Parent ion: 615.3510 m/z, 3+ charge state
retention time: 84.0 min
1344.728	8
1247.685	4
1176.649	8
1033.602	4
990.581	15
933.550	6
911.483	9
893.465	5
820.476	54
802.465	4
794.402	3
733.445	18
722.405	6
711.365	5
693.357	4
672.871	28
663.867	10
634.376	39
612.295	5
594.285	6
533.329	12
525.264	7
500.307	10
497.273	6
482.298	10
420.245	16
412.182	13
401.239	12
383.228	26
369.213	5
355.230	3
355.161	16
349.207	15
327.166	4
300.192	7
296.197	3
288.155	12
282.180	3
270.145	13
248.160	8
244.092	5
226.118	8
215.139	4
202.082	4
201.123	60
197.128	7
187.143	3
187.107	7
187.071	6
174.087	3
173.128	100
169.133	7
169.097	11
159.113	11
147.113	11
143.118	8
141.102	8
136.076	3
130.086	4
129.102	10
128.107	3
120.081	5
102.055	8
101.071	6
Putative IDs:
1) TVSIVPAGEGLSVTLATTK: 0.99
Monoisotopic mass: 1843.0302 Da
Error: +0.5 ppm
Annotated peaks:
  147.11 y1
  248.16 y2
  349.21 y3
  420.25 y4
  533.33 y5
  634.38 y6
  733.45 y7
  820.48 y8
  990.58 y10
  1176.65 y12
  1247.69 y13
  1344.73 y14
  672.87 y14^2+
  722.41 y15^2+
  201.12 b2
  288.16 b3
  401.24 b4
  500.31 b5
  911.48 b10
  129.10 y1-18
  130.09 y1-17
  802.47 y8-18
  663.87 y14-18^2+
  270.15 b3-18
  383.23 b4-18
  482.30 b5-18
  893.47 b10-18
  173.13 a2
  141.10 internal-PA-28
  159.11 internal-VS-28
  169.10 internal-PA
  169.13 internal-VP-28
  187.07 internal-GE
  187.11 internal-VS
  187.14 internal-TL-28
  197.13 internal-VP
  215.14 internal-TL
  226.12 internal-PAG
  244.09 internal-GEG
  282.18 internal-VSI-18
  300.19 internal-VSI
  355.16 internal-PAGE
  412.18 internal-PAGEG
  525.26 internal-PAGEGL
  102.06 imm(E)

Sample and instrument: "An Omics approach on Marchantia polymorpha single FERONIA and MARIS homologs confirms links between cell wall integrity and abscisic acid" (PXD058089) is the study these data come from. organism=Marchantia polymorpha. Digestion: trypsin. Fragmentation: HCD; instrument: Q Exactive Plus.